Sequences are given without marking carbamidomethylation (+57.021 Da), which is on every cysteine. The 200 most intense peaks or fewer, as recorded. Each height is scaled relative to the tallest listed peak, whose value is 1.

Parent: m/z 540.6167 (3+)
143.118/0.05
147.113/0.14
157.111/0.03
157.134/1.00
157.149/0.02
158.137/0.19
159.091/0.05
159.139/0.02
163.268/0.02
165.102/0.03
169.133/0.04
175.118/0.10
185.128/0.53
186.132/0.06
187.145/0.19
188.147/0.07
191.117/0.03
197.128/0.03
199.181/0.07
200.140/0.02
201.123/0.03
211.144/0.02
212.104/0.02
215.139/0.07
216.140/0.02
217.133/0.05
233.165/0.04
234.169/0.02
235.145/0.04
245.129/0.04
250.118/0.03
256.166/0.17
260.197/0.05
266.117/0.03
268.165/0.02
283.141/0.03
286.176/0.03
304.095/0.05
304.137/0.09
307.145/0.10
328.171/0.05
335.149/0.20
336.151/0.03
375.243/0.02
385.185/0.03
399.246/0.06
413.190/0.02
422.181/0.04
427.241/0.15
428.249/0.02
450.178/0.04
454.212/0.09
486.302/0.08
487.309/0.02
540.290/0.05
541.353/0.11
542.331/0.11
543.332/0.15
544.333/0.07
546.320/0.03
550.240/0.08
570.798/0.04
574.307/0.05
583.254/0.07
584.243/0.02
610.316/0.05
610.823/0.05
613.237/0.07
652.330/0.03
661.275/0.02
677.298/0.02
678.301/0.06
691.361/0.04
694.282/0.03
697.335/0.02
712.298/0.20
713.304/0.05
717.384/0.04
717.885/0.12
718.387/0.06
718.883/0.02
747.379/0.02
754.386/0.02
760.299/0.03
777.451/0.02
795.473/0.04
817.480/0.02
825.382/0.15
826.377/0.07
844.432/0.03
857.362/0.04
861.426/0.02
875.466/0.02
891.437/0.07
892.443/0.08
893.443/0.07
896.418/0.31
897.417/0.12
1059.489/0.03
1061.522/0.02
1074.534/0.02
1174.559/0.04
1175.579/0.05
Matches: {"LLDRLPSFQQSCR": "90%"}
Modifications: only the fixed ones
Calculated mass: 1618.8250 Da
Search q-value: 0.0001
Species: Bos taurus
Measured neutral mass: 1618.828 Da
Fragment assignments:
- 175.12: y1
- 335.15: y2
- 422.18: y3
- 550.24: y4
- 678.30: y5
- 413.19: y6 2+
- 697.34: y11 2+
- 795.47: b7
- 661.28: y5-NH3
- 777.45: b7-H2O
- 199.18: a2
- 336.15: y2 iso1
Probable co-eluting peptide: ALAIEEFCK (2+, m/z 540.77): y1 147.11, b2 185.13, b3 256.17, y2 307.15, y3 454.21, y4 583.25, y5 712.30, y6 825.38, y7 896.42

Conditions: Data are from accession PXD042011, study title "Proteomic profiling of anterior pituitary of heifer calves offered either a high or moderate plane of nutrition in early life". Taxonomy: Bos taurus. Experimental condition: material: anterior pituitary; time: 21 weeks of age. Proteins were proteolysed with trypsin. The instrument in this experiment was Q Exactive HF; ions were fragmented by HCD.